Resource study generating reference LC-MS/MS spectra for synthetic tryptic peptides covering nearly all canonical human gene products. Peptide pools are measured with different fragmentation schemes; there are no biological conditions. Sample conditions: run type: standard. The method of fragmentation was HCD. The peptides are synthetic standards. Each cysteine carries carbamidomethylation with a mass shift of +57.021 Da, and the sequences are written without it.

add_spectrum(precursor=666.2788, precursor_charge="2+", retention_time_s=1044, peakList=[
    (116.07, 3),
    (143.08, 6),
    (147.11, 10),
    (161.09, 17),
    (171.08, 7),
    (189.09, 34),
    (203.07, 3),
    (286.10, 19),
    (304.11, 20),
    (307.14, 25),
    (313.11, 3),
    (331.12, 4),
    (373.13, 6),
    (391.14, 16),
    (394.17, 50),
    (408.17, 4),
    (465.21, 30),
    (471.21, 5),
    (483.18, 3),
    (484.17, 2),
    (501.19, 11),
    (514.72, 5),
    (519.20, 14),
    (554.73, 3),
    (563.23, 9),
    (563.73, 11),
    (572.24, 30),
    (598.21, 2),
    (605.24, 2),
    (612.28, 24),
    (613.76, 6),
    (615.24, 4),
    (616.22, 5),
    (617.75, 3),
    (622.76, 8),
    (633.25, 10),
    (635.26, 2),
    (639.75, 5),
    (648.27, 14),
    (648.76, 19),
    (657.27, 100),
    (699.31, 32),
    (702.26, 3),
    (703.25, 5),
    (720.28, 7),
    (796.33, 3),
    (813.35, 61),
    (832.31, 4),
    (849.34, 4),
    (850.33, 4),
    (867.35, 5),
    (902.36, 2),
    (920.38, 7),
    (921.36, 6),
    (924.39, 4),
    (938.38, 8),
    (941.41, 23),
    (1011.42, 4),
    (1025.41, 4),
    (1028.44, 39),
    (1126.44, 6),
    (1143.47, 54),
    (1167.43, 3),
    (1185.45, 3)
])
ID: STDSQNSFASCK [0.99]
Share of listed intensity explained: 90% | Backbone bonds with an ion: 11 of 11
Annotated peaks:
  657.27 prec-H2O++
  813.35 y(7)
  1143.47 y(10)
  394.17 y(3)
  1028.44 y(9)
  189.09 b(2)
  699.31 y(6)
  572.24 y(10)++
  465.21 y(4)
  307.14 y(2)
  612.28 y(5)
  941.41 y(8)
  304.11 b(3)
  286.10 b(3)-H2O
  161.09 a(2)
  391.14 b(4)
  519.20 b(5)
  501.19 b(5)-H2O
  563.73 y(10)-NH3++
  147.11 y(1)
  633.25 b(6)
  563.23 y(10)-H2O++
  938.38 b(9)
  622.76 y(11)++
  920.38 b(9)-H2O
  720.28 b(7)
  171.08 b(2)-H2O
  921.36 b(9)-NH3
  1126.44 y(10)-NH3
  613.76 y(11)-H2O++
  373.13 b(4)-H2O
  616.22 b(6)-NH3
  514.72 y(9)++
  703.25 b(7)-NH3
  867.35 b(8)
  471.21 y(8)++
  924.39 y(8)-NH3
  1011.42 y(9)-NH3
  849.34 b(8)-H2O
  1025.41 b(10)
  615.24 b(6)-H2O
  331.12 int(DSQ)
  796.33 y(7)-NH3
  203.07 int(DS)
  702.26 b(7)-H2O
  1167.43 b(11)-H2O
  313.11 int(DSQ-H2O)
  1185.45 b(11)